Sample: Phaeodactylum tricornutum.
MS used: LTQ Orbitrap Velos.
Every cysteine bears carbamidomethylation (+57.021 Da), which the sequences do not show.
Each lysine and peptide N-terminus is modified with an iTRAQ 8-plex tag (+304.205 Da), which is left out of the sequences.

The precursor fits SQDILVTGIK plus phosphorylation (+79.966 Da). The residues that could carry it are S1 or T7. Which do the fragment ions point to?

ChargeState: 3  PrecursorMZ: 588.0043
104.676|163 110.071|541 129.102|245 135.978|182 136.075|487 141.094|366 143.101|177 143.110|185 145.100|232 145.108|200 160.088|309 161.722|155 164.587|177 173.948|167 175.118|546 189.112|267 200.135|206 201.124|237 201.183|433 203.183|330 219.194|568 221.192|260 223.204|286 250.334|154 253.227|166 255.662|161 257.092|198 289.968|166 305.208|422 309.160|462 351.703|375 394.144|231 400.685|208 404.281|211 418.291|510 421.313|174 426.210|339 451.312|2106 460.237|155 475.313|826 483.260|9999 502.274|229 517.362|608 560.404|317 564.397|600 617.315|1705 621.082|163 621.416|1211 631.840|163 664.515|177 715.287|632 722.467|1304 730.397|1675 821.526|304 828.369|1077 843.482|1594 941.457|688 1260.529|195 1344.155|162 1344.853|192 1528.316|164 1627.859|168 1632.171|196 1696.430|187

Placement on S1 fits y4 at 722.467, b4 at 828.369 and b5 at 941.457; placement on T7 does not. Site assignment: S1 (S(ph)QDILVTGIK).

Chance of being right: 99%
Peak labels: {"y1": 451.31, "b3-H3PO4": 617.32, "b4-H3PO4": 730.40, "b5-H3PO4": 843.48, "y4": 722.47, "y3": 621.42, "b4": 828.37, "b5": 941.46, "b3": 715.29, "y2": 564.40, "tag ion": 305.21, "y5": 821.53}